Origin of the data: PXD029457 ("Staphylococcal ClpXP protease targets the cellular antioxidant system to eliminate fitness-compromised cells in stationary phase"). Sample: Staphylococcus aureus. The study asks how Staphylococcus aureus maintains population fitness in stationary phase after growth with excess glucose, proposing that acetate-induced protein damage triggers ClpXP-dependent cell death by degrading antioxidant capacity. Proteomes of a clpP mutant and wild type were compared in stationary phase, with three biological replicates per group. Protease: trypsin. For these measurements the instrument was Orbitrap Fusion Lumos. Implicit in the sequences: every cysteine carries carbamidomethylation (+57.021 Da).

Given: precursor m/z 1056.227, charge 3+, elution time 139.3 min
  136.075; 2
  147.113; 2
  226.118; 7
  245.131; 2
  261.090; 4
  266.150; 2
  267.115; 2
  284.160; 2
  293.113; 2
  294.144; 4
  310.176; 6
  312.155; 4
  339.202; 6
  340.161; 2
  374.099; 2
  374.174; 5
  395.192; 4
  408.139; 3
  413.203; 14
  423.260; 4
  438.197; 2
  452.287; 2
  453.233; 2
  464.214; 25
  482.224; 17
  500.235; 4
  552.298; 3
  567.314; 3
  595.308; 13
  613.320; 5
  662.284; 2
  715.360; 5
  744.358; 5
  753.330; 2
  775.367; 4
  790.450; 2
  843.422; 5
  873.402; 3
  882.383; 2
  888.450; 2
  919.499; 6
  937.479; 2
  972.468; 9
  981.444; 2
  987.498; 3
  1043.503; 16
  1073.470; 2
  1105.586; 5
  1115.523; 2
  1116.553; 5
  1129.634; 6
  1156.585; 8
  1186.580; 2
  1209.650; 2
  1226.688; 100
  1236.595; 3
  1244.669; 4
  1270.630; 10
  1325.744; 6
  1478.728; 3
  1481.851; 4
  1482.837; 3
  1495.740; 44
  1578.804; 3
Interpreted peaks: y7 (790.450) | y8 (919.499) | y10 (1129.634) | y11 (1226.688) | y12 (1325.744) | y14 (1481.851) | b8 (775.367) | b9 (888.450) | b10 (987.498) | b11 (1116.553) | y11-NH3 (1209.650)
Best candidate: FGDDIAGVIVEPVAGNMGVVPPIEGFLQGLR (confidence 0.90)
Elemental formula: C144H228N36O42S